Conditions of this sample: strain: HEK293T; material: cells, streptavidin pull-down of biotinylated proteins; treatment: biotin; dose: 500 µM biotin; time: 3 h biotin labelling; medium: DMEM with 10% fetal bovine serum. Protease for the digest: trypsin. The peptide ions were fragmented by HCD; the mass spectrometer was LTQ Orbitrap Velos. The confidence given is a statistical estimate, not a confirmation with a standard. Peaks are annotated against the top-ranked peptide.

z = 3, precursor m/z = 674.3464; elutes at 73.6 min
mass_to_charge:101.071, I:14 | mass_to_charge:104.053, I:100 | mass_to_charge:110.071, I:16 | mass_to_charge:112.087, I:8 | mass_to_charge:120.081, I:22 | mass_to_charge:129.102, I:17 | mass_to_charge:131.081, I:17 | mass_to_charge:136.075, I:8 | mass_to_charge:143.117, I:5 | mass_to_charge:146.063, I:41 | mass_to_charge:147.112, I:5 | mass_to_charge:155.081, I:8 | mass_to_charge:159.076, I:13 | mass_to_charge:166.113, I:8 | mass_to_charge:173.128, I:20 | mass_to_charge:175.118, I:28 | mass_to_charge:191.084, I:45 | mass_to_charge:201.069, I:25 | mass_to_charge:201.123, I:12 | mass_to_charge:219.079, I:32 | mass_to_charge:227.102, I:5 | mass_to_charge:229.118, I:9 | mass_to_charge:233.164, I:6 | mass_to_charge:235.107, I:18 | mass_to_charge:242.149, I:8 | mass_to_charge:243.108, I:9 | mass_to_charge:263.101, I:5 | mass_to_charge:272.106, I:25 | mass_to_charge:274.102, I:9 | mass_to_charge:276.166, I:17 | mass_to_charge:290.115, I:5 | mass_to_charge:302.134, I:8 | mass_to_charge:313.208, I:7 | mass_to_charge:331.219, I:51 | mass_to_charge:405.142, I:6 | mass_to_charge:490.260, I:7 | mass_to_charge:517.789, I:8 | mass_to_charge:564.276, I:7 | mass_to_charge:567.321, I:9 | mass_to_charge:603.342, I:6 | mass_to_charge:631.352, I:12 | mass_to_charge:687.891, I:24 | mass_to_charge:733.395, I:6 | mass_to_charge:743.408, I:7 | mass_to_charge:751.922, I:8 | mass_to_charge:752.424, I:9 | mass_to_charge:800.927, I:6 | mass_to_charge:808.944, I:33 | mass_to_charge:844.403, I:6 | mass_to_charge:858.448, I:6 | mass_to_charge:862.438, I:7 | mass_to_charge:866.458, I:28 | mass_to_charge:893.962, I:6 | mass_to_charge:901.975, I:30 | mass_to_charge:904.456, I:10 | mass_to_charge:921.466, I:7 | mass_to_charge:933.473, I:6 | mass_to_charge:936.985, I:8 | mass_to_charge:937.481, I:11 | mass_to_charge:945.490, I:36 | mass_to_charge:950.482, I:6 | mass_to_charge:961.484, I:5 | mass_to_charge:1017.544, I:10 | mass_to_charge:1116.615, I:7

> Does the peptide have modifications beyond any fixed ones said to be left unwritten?
No reportable modification.

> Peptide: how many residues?
17 residues.

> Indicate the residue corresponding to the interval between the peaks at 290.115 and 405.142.
A residue mass of 115.027, that of aspartate (D), matches the observed gap of 115.027.

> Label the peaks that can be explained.
175.12 y1, 331.22 y2, 166.11 y2 2+, 517.79 y8 2+, 567.32 y9 2+, 631.35 y10 2+, 687.89 y11 2+, 751.92 y12 2+, 808.94 y13 2+, 866.46 y14 2+, 901.98 y15 2+, 945.49 y16 2+, 219.08 b2, 290.12 b3, 405.14 b4, 313.21 y2-H2O, 904.46 y7-NH3, 1017.54 y8-NH3, 1116.62 y9-NH3, 743.41 y12-NH3 2+, 936.99 y16-NH3 2+, 201.07 b2-H2O, 272.11 b3-H2O, 191.08 a2, 131.08 int. SA-CO, 159.08 int. SA, 242.15 int. QL, 243.11 int. NQ, 274.10 int. SAD, 101.07 immonium Q, 104.05 immonium M, 112.09 immonium R-NH3, 120.08 immonium F, 752.42 y12 2+ M+1, 937.48 y16-NH3 2+ M+1

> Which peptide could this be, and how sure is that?
1. MSADNQLQVIFITNDRR (confidence 99%)

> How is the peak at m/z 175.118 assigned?
mz=175.118; ion=y1; description=the last residue (R), charge 1+

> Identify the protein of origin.
Exosome complex exonuclease RRP44 (DIS3, Q9Y2L1), residues 163 to 179.

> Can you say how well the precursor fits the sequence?
We calculate m/z 674.3459, so the error is +0.7 ppm.

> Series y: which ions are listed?
y1, y2, y8, y9, y10, y11, y12, y13, y14, y15 and y16.